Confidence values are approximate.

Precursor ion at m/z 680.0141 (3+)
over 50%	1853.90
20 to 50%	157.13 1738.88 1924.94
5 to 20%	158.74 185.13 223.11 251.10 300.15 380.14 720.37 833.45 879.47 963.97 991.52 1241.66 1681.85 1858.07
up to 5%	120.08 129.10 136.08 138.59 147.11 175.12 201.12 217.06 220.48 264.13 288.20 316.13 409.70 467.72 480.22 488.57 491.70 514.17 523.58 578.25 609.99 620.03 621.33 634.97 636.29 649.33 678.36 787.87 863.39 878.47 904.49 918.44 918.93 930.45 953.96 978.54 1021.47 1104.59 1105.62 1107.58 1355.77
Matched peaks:
y1+ 175.12
y2+ 288.20
y5+ 649.33
y6+ 720.37
y7+ 833.45
y8+ 904.49
y9+ 991.52
y11+ 1241.66
y11++ 621.33
y15+ 1681.85
y16+ 1738.88
y17+ 1853.90
y18+ 1924.94
b2+ 185.13
b3+ 300.15
b9++ 467.72
y17-H2O++ 918.44
y17-NH3++ 918.93
y18-H2O++ 953.96
a2+ 157.13
internal-LS 201.12
internal-PDEVH 578.25
Candidates: {"LADGPDEVHLSAIATMELR": "secure"}
Chemical formula: C87H144N24O30S
Monoisotopic mass: 2037.0201 Da
Error: +0.2 ppm
Share of listed intensity explained: 73%
Bonds covered: 13 of 18
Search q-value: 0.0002
From protein: Acyl-CoA dehydrogenase family member 11 (ACAD11, Q709F0)
Location: 752-770
Species: Homo sapiens
Precursor neutral mass: 2037.020 Da
Stretches of unproven order: P5-V8, T15-E17

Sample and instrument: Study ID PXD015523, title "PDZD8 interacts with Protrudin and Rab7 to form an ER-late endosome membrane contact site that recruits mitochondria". In terms of species, the sample is from Homo sapiens. Sample conditions: strain: HCT116; material: cells; treatment: DSP crosslinking; extract: immunoprecipitation, on-bead tryptic digest. Enzyme used for proteolysis: trypsin. What were the spectra measured on? Q Exactive Plus. These are deconvoluted peaks, so an ion of higher charge, the precursor included, can appear at its 1+ m/z.